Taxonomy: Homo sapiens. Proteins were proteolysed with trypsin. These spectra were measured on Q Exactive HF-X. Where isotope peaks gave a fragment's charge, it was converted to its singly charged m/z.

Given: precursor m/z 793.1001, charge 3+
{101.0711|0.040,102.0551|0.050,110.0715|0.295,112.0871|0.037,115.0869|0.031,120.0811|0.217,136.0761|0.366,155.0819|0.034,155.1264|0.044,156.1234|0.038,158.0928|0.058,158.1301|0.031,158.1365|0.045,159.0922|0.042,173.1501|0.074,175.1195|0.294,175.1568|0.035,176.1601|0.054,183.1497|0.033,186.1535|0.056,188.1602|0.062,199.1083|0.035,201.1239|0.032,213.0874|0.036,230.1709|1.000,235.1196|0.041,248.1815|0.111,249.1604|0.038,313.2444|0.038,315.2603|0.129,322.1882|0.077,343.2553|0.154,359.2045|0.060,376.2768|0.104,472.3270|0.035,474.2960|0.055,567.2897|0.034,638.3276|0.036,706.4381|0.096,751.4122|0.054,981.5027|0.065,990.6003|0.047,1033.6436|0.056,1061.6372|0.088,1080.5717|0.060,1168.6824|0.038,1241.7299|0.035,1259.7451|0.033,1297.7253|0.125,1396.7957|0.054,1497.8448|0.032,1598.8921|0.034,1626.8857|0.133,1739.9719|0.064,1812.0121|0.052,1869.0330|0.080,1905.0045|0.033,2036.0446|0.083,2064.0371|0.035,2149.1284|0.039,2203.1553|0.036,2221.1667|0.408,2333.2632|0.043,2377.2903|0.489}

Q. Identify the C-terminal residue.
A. Arginine [R].

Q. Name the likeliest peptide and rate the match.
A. [+229.1629]-IMSSYK[+229.1629]EVTELAGYTAR (99%)

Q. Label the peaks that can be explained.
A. 230.1709: whole tag, 2377.2903: precursor, 136.0761: Y immonium, 175.1195: y1, 343.2553: b1, 1626.8857: b10, 315.2603: a1, 1297.7253: b7, 981.5027: y9, 1739.9719: b11, 1080.5717: y10, 158.0928: y1-NH3, 474.2960: b2, 751.4122: y7, 1396.7957: b8, 102.0551: E immonium, 1168.6824: b6, 112.0871: R-NH3 immonium, 638.3276: y6, 1598.8921: a10, 567.2897: y5, 1497.8448: b9

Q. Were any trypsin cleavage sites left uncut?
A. 1 left uncut: after K6.